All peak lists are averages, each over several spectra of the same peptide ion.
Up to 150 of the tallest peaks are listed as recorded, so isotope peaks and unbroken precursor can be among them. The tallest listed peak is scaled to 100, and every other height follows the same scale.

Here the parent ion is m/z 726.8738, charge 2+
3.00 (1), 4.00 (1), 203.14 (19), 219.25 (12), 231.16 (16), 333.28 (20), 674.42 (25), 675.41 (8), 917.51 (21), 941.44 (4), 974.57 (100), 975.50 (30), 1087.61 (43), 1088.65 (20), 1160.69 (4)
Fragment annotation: y3 = 333.28 | y6 = 674.42 | y9 = 917.51 | y10 = 974.57 | y11 = 1087.61 | y6 iso1 = 675.41 | y10 iso1 = 975.50 | y11 iso1 = 1088.65
Possible sequences:
  FM(ox)ALGSGVIIDADK, probability 90%
Mods: oxidation on M2
Explained intensity: 83%
Order not fixed by the main ion series: F1-A3, S6-V8, I9-D11, A12-K14

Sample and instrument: Taxon: Escherichia coli. Tandem mass spectra were obtained by HCD. Fragments were measured at unit resolution, so match them within 0.5 m/z.